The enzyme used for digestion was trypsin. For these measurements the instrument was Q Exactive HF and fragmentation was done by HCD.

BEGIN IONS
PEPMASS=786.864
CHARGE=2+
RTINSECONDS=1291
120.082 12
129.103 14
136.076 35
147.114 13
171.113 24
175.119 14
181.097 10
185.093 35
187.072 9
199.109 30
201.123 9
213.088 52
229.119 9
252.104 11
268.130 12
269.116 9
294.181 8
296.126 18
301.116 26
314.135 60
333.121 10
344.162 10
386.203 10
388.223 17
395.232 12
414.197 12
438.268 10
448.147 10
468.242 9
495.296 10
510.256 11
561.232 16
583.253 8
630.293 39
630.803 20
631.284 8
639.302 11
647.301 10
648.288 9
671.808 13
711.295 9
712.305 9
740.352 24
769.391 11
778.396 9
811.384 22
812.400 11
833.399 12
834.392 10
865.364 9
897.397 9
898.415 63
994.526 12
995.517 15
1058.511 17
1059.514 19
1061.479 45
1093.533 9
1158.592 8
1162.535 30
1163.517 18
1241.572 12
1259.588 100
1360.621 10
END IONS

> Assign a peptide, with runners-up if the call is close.
DPTPTYSATEDTFK
Match confidence: 99%
Could also be: -

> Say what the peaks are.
{"1259.588": "y11", "898.415": "y8", "314.135": "b3", "213.088": "b2", "1061.479": "y9", "630.293": "y11^2", "185.093": "a2", "136.076": "imm Y", "199.109": "PT internal", "1162.535": "y10", "171.113": "PT-CO internal", "740.352": "y6", "811.384": "y7", "296.126": "b3-H2O", "129.103": "y1-H2O", "147.114": "y1", "671.808": "y12-H2O^2", "395.232": "y3", "120.082": "imm F", "1241.572": "y11-H2O", "510.256": "y4", "639.302": "y5", "1360.621": "y12", "647.301": "PTPTYS internal", "181.097": "PT-H2O internal", "294.181": "y2"}

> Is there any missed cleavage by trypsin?
There are none.

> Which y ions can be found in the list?
y1, y2, y3, y4, y5, y6, y7, y8, y9, y10, y11 and y12.

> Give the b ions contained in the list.
b2 and b3.

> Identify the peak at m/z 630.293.
The peak at m/z 630.293 is y11^2: the last 11 residues (PTYSATEDTFK), charge 2+.